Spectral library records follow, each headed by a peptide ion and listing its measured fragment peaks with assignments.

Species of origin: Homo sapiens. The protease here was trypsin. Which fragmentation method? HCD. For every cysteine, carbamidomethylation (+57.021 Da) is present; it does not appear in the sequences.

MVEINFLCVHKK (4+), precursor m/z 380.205
120.081 <100>(immonium F)  203.121 <55>(a2)  336.187 <52>(y5^2)  360.158 <47>(b3)  231.116 <44>(b2)
671.365 <41>(y5)  392.728 <32>(y6^2)  110.072 <26>(immonium H)  104.053 <23>(immonium M)  266.161 <23>(internal-HK)
129.102 <22>(y1-H2O)  412.266 <22>(y3)  217.097 <18>  232.111 <18>(internal-CV-CO)  233.164 <18>(internal-FL-CO)
275.207 <17>(y2)  147.113 <17>(y1)  245.091 <17>  158.100 <16>  223.128 <16>
197.128 <16>  511.334 <15>(y4)  466.262 <14>(y7^2)  397.165 <13>(internal-CVH)  514.771 <12>(y8-NH3^2)
133.043 <11>(immonium C(cam))  327.673 <11>(y5-NH3^2)  525.258 <11>(internal-CVHK)  330.181 <10>  784.450 <10>(y6)
327.181 <10>  130.086 <9>(y1-NH3)  189.102 <9>  237.134 <9>(internal-VH)  473.243 <8>(b4)
103.054 <7>  201.123 <7>(internal-VE-CO)  214.122 <7>  229.118 <7>(internal-VE)  377.184 <6>
543.271 <6>  274.122 <6>(internal-LC)  215.139 <6>  257.196 <6>(y2-H2O)  129.066 <6>
234.124 <5>  199.126 <5>  445.246 <5>(a4)  427.238 <5>  131.118 <5>
785.443 <5>  627.327 <5>  638.343 <4>  339.164 <4>  365.230 <4>(internal-VHK)
172.076 <4>  190.120 <4>  314.207 <4>  523.282 <4>(y8^2)  115.050 <2>
215.085 <2>  225.124 <2>  383.724 <2>  248.152 <2>  260.106 <2>(internal-CV)
261.161 <2>(internal-FL)  359.175 <2>  653.357 <2>  116.017 <2>  443.264 <2>
425.237 <2>  375.205 <2>(internal-INF)  654.344 <2>(y5-NH3)  228.133 <2>(internal-IN)  284.169 <2>
441.215 <2>  102.055 <2>(immonium E)  312.156 <2>  524.249 <2>  506.259 <2>
311.176 <2>(y7^3)  200.070 <2>  587.284 <2>(b5)  794.438 <2>  572.306 <2>
636.331 <2>  206.637 <2>(y3^2)  471.750 <2>  455.236 <2>(b4-H2O)  358.174 <1>
421.194 <1>  319.162 <1>  508.237 <1>  571.310 <1>(y9-NH3^2)  282.181 <1>
656.347 <1>  484.267 <1>  493.324 <1>(y4-H2O)  932.515 <1>  130.065 <1>
Confidence: very strong, 99%

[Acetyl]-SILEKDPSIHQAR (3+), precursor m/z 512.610
404.724 <100>(y7^2)  808.442 <81>(y7)  225.123 <56>(b2-H2O)  374.214 <56>(y3)  129.102 <48>
711.386 <46>(y6)  728.384 <44>(b6)  256.141 <36>(y4^2)  243.133 <35>(b2)  624.355 <35>(y5)
110.071 <28>(immonium H)  356.218 <26>(b3)  486.253 <25>(internal-LEKD)  175.119 <22>(y1)  373.170 <22>(internal-EKD)
120.081 <21>  240.134 <20>(internal-EK-H2O)  246.155 <16>(y2)  244.130 <14>(internal-KD)  923.470 <14>(y8)
226.120 <14>  526.284 <14>(y9^2)  355.161 <13>(internal-EKD-H2O)  215.138 <13>(a2)  157.097 <13>(internal-PS-CO)
167.082 <13>(internal-PS-H2O)  185.092 <13>(internal-PS)  361.188 <12>  312.681 <12>(y5^2)  173.128 <12>
147.112 <11>  258.145 <7>(internal-EK)  647.347 <7>(y11^2)  111.044 <7>  266.124 <7>(internal-HQ)
356.701 <7>  485.259 <6>(b4)  280.164 <6>  328.223 <6>(a3)  197.128 <5>
590.805 <5>(y10^2)  395.722 <5>(y7-H2O^2)  199.181 <5>(internal-IL-CO)  710.370 <4>(b6-H2O)  721.377 <4>
582.305 <4>  129.055 <4>  155.081 <4>  130.086 <4>  136.076 <4>
810.432 <4>  127.087 <4>  565.278 <4>  272.124 <4>  337.150 <4>
693.386 <4>  222.124 <4>  347.689 <4>  199.108 <4>  371.230 <3>(internal-LEK)
298.175 <3>(b5-H2O^2)  111.558 <3>  484.316 <3>  213.086 <3>(internal-DP)  249.100 <3>
158.092 <3>(y1-NH3)  110.066 <3>  206.753 <3>  227.176 <3>(internal-IL)  136.135 <2>
111.549 <2>  139.087 <2>  124.985 <2>  127.015 <2>
Confidence: very strong, 99%